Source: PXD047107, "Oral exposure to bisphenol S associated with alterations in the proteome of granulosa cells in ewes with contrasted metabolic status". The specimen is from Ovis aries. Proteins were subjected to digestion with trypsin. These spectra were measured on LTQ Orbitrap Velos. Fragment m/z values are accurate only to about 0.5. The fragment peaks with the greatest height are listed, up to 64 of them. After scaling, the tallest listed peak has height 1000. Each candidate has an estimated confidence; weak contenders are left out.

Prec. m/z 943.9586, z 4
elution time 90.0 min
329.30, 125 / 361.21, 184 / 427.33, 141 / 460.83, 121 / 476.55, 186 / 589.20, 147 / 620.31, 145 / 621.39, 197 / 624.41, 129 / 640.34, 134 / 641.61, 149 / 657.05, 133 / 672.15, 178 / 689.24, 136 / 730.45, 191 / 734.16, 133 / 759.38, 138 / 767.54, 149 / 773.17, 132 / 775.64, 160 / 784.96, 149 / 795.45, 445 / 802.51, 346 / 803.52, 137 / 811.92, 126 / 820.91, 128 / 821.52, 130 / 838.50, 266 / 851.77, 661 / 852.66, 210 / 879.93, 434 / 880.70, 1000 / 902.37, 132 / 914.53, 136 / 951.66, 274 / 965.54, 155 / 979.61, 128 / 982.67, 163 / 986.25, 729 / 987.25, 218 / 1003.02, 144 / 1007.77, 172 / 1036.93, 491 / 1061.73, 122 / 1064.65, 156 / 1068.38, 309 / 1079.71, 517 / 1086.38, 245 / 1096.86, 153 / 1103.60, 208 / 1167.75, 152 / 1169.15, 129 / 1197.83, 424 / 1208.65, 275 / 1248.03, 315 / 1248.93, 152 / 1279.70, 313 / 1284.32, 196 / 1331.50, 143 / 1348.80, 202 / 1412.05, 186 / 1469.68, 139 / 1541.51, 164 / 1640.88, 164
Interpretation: FQSSAVM(ox)ALQEAC(cam)EAYLVGLFEDTNLC(pam)AIHAKR - about even
Assigned peaks:
y17++	986.25
y14++	851.77
b10	1079.71
b19++	1036.93
y15++	879.93
y10	1197.83
y21++	1248.03
b12	1279.70
b11	1208.65
b9	951.66
b8	838.50
y24++	1412.05
b9++	476.55
y8	982.67
y9	1096.86
y20++	1167.75
b7	767.54
b6 or y16+++	620.31
y26+++	1003.02
y11++	657.05
b8-NH3	821.52
y5	624.41
y25+++	979.61
b10-H2O	1061.73